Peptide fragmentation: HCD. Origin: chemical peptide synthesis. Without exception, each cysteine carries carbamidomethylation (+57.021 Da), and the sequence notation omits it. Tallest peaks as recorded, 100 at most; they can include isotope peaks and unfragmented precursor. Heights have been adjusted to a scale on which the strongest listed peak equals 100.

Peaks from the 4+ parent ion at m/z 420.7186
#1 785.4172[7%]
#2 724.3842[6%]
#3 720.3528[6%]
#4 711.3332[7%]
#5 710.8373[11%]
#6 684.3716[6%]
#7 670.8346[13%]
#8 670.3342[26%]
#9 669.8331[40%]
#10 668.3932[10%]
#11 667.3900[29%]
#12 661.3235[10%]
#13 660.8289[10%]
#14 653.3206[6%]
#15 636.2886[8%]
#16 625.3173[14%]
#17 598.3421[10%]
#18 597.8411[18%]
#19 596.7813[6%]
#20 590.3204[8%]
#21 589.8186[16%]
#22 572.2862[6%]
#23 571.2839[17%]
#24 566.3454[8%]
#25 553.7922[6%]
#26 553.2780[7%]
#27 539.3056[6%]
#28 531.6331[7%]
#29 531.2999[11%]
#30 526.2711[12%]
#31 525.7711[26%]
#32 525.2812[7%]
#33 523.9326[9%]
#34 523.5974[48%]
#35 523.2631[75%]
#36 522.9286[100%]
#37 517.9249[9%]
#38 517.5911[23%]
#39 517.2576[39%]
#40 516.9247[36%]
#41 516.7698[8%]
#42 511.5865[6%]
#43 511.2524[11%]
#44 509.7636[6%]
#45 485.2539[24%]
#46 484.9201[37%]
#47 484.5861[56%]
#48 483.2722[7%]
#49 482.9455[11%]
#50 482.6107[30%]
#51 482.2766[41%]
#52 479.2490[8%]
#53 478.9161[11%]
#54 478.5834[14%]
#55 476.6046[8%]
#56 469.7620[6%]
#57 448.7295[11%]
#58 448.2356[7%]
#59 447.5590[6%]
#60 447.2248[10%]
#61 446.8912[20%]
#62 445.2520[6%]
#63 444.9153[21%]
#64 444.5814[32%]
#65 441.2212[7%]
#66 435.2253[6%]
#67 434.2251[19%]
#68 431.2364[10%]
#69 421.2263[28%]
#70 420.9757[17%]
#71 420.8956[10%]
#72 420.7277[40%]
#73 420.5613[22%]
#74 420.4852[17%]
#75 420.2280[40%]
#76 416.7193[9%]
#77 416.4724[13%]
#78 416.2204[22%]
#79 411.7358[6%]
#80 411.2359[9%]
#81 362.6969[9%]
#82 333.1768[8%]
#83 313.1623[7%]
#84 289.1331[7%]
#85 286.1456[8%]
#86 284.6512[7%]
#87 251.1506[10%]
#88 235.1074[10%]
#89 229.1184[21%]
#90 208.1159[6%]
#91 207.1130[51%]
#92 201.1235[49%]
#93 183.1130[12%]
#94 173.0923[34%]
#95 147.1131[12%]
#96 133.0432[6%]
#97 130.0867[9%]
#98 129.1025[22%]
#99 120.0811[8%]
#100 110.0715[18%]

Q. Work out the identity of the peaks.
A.
110.07,Imm-H
129.10,y1-H2O
130.09,y1-NH3
133.04,Imm-C(cam)
147.11,y1
201.12,a2
229.12,b2
251.15,internal IH
286.15,y5^2+
289.13,internal CK
333.18,y3
416.22,b10^3+
434.23,y4
435.23,y4 13C
446.89,y11^3+
447.22,y11^3+ 13C
447.56,y11^3+ 13C2
448.24,y8-H2O^2+
448.73,y8-NH3^2+
484.59,y12^3+
484.92,y12^3+ 13C
516.77,y9-H2O^2+
517.26,y9-NH3^2+
522.93,y13^3+
523.26,y13^3+ 13C
523.60,y13^3+ 13C2
523.93,y13^3+ 13C3
525.77,y9^2+
526.27,y9^2+ 13C
553.28,y5-H2O
571.28,y5
572.29,y5 13C
589.82,y10^2+
590.32,y10^2+ 13C
660.83,y11-H2O^2+
661.32,y11-NH3^2+
669.83,y11^2+
670.33,y11^2+ 13C
670.83,y11^2+ 13C2
684.37,y6
785.42,y7

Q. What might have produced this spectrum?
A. LDLCKHQTIHTGEK
Confidence: confident, 99%
Looks chimeric with: SFLHKQTLVGHQQR, 4+, precursor 420.48. Ions: b2 235.11, y3 431.24, b4 485.25, y5 625.32, y6 724.38